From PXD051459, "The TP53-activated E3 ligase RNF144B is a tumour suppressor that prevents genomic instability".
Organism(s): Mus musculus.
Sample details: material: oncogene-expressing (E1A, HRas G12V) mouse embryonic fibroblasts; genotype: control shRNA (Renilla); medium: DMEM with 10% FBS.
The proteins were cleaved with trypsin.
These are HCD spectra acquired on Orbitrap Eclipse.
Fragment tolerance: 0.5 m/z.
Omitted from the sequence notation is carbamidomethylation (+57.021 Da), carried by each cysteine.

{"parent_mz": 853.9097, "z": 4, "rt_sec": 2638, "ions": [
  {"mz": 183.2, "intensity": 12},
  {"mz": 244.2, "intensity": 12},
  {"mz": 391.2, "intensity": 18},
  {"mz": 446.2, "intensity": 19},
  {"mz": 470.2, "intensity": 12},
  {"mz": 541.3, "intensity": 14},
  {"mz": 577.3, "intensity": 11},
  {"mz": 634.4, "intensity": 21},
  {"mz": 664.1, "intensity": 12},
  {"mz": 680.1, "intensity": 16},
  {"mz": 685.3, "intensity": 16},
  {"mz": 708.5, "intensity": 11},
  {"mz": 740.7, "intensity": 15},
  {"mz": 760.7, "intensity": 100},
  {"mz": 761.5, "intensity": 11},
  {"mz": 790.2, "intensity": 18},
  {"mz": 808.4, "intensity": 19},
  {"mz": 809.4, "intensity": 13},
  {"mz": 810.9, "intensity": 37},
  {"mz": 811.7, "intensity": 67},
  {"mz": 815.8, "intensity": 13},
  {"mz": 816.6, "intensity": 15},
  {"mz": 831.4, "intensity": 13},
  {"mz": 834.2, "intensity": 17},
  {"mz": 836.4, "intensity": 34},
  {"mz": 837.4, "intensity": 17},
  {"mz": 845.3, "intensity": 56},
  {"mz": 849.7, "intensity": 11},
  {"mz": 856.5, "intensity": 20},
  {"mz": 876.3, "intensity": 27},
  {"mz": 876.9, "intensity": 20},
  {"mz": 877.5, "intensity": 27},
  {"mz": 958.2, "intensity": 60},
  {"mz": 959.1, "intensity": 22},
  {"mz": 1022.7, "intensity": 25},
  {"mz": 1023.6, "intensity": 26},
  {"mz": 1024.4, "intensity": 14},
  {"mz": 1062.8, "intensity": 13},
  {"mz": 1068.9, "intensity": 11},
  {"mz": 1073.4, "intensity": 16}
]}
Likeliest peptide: LPPGEQGESEEDTEYMTPTSRPVGVQKPEPK
ID confidence: highly likely
PTMs: none | Formula: C146H230N38O54S | Precursor error: -1.3 ppm | Protein: E3 ubiquitin-protein ligase CBL (Cbl, P22682) | Residues: 684-714 | Taxon: Mus musculus | Residues the ladder does not order: L1-E8, S9-D12, P18-K27, P28-E29, P30-K31
What each peak is: a2 or b4++ at 183.2, y2 at 244.2, y4 at 470.2, y15+++ at 541.3, y14++ at 760.7, b8 at 808.4, y15++ at 810.9, b15++ at 831.4, precursor-H2O++++ at 849.7, y16++ at 876.3, y17++ at 958.2, y18++ at 1022.7, y19++ at 1073.4